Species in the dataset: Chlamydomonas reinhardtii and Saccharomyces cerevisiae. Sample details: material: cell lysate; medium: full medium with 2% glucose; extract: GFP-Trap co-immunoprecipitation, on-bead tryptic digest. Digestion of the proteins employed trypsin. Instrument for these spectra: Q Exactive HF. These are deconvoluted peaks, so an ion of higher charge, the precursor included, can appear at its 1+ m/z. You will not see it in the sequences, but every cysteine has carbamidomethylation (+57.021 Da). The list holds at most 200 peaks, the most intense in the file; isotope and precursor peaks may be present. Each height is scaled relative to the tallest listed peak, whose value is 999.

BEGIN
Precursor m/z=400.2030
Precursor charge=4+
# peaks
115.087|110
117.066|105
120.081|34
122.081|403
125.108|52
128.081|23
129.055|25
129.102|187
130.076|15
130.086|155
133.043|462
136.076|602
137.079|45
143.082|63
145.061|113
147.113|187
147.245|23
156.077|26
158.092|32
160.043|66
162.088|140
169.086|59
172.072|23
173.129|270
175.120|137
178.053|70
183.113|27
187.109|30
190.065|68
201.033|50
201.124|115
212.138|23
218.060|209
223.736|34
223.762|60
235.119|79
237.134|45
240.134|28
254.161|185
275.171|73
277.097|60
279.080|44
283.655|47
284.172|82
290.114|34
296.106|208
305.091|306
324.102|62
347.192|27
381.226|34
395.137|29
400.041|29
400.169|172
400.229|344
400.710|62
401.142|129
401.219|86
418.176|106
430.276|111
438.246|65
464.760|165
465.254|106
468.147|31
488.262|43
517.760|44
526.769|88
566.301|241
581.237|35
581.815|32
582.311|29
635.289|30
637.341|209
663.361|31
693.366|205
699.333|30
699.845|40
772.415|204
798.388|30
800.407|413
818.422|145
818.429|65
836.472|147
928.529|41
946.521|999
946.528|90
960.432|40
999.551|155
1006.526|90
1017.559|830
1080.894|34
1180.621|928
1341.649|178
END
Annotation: 147.11 -> y1, 284.17 -> y2, 381.23 -> y3, 438.25 -> y4, 693.37 -> y7, 347.19 -> y7++, 946.52 -> y9, 1017.56 -> y10, 1180.62 -> y11, 699.33 -> y13++, 201.12 -> b2, 418.18 -> b4, 581.24 -> b5, 129.10 -> y1-H2O, 130.09 -> y1-NH3, 464.76 -> y9-H2O++, 465.25 -> y9-NH3++, 999.55 -> y10-H2O, 581.82 -> y11-H2O++, 183.11 -> b2-H2O, 240.13 -> b3-H2O, 173.13 -> a2, 117.07 -> int. SG-CO, 145.06 -> int. SG, 190.07 -> int. GC-CO, 218.06 -> int. GC, 235.12 -> int. PH, 254.16 -> int. PR, 296.11 -> int. CY-CO, 305.09 -> int. SGC, 324.10 -> int. CY, 395.14 -> int. CYA, 488.26 -> int. YAPR, 566.30 -> int. PRPSAG, 133.04 -> C(cam) immonium, 136.08 -> Y immonium, 137.08 -> Y immonium M+1
Sequence: LSGCYAPRPSAGPHK
Match probability: 0.99
Lower-ranked matches: nothing close
Mods: only the fixed ones
Chemical formula: C69H108N22O20S
Precursor mass error: -0.1 ppm
Intensity explained: 61%
Backbone bonds with an ion: 9 of 14
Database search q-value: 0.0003
Protein match: Small ribosomal subunit protein eS4B (RPS4B, P0CX36)
Protein's organism: Saccharomyces cerevisiae
Stretches of unproven order: L1-S2, G3-C4, P7-R8, P9-A11